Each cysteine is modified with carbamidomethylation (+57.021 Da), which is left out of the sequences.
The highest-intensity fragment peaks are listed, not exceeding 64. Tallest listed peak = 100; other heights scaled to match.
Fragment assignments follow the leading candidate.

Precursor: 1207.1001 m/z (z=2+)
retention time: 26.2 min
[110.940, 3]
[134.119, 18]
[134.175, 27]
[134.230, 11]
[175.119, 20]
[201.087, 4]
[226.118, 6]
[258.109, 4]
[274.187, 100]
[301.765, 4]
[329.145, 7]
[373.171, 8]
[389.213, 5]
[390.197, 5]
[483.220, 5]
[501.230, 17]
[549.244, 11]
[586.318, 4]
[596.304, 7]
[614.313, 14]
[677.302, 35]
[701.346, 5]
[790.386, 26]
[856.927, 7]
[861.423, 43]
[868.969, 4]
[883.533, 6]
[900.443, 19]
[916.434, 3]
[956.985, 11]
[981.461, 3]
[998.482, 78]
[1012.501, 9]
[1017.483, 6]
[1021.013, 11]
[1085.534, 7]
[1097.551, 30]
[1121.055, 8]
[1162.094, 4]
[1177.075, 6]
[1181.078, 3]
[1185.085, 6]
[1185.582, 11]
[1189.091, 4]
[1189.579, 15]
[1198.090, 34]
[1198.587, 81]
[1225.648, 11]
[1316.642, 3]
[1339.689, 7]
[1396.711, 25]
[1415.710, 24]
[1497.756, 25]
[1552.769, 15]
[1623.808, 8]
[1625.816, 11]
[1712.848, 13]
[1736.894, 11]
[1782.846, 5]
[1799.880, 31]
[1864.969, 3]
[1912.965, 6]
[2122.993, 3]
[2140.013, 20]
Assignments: 175.119 -> y1 +R, 274.187 -> y2 +V, 389.213 -> y3 +D, 549.244 -> y4 +C, 677.302 -> y5 +Q, 790.386 -> y6 +I, 861.423 -> y7 +A, 998.482 -> y8 +H, 1097.551 -> y9 +V, 1225.648 -> y10 +K, 1339.689 -> y11 +N, 1396.711 -> y12 +G, 1497.756 -> y13 +T, 1625.816 -> y14 +Q, 1712.848 -> y15 +S, 856.927 -> y15^2+, 1799.880 -> y16 +S, 900.443 -> y16^2+, 1912.965 -> y17 +I, 956.985 -> y17^2+, 1021.013 -> y18^2+ +Q, 1085.534 -> y19^2+ +E, 1121.055 -> y20^2+ +A, 373.171 -> b4, 501.230 -> b5 +Q, 614.313 -> b6 +I, 701.346 -> b7 +S, 916.434 -> b9 +SQ, 1017.483 -> b10 +T, 1316.642 -> b13 +GNK, 1415.710 -> b14 +V, 1552.769 -> b15 +H, 1623.808 -> b16 +A, 1736.894 -> b17 +I, 2140.013 -> b20 +QCD, 981.461 -> y8-NH3, 1782.846 -> y16-NH3, 1012.501 -> y18-NH3^2+, 226.118 -> b3-H2O, 483.220 -> b5-H2O, 596.304 -> b6-H2O, 2122.993 -> b20-NH3, 586.318 -> a6, 1198.090 -> precursor-H2O^2+, 1198.587 -> precursor-NH3^2+, 201.087 -> int. AE, 258.109 -> int. EQ, 329.145 -> int. AEQ
Likeliest peptide: ATAEQISSQTGNKVHAIQCDVR [99%]
Monoisotopic mass: 2412.1816 Da; Mass error: +1.7 ppm; Matched intensity: 87%; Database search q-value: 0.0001; Protein: 2,4-dienoyl-CoA reductase [(3E)-enoyl-CoA-producing], mitochondrial (DECR1, Q16698); Protein's organism: Homo sapiens; Observed mass: 2412.186 Da; Order taken from the database: A1-T2

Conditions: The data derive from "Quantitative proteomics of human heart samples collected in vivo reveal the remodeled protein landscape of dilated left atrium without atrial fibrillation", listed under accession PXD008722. Sample species: Homo sapiens. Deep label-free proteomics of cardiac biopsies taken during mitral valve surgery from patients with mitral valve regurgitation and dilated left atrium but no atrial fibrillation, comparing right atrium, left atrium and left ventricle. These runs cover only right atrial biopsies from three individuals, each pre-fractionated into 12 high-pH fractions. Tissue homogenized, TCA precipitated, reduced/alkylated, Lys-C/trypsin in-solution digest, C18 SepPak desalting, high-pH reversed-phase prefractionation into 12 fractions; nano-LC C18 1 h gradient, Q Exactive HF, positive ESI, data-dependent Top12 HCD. The sample: material: right atrium biopsy; clinical group: mitral valve regurgitation; fraction: 8. Enzyme used for proteolysis: trypsin. MS2 fragmentation method: HCD.